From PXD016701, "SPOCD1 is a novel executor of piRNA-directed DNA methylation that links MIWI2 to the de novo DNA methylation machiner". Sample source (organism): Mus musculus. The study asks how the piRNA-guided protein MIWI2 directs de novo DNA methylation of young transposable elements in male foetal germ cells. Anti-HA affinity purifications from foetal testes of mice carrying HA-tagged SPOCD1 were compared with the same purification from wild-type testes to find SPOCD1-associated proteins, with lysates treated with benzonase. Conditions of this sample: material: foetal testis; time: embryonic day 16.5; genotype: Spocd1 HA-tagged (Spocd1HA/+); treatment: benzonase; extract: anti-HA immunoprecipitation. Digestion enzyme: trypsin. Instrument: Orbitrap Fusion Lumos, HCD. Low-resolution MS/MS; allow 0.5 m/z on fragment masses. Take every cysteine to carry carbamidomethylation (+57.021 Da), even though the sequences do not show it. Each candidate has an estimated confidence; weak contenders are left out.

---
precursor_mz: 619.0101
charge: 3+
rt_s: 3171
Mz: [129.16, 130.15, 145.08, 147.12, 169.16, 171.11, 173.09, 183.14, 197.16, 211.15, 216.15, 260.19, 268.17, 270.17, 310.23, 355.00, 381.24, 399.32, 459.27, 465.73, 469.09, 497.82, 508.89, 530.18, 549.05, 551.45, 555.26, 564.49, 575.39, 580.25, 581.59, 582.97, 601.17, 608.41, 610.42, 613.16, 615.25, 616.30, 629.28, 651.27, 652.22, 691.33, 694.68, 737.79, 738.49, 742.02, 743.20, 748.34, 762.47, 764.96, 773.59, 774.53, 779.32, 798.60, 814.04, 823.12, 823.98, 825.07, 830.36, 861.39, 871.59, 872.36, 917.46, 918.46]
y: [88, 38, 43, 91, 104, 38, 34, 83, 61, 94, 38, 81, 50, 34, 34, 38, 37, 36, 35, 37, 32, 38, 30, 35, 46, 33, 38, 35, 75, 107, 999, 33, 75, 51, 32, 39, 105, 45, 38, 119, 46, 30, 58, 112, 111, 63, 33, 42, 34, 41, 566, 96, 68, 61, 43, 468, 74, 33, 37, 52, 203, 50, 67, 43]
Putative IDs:
- LPVASGDKAVSSKPEEIK, high, 99%
Monoisotopic mass: 1854.0098 Da
Mass error: -0.7 ppm
Matched intensity: 60%
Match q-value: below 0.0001
From protein: Cyclin-T1 (Ccnt1, Q9QWV9)
Residues: 463-480
Peaks accounted for: 147.12 [y1 +K] | 260.19 [y2 +I] | 615.25 [y5 +PEE] | 830.36 [y7 +SK] | 917.46 [y8 +S] | 508.89 [y9²⁺ +V] | 608.41 [y11²⁺ +KA] | 737.79 [y14²⁺ +SGD] | 773.59 [y15²⁺ +A] | 823.12 [y16²⁺ +V] | 871.59 [y17²⁺ +P] | 581.59 [y17³⁺] | 211.15 [b2 +LP] | 310.23 [b3 +V] | 381.24 [b4 +A] | 798.60 [b16²⁺] | 129.16 [y1-H2O] | 183.14 [a2] | 616.30 [y5+i] | 918.46 [y8+i]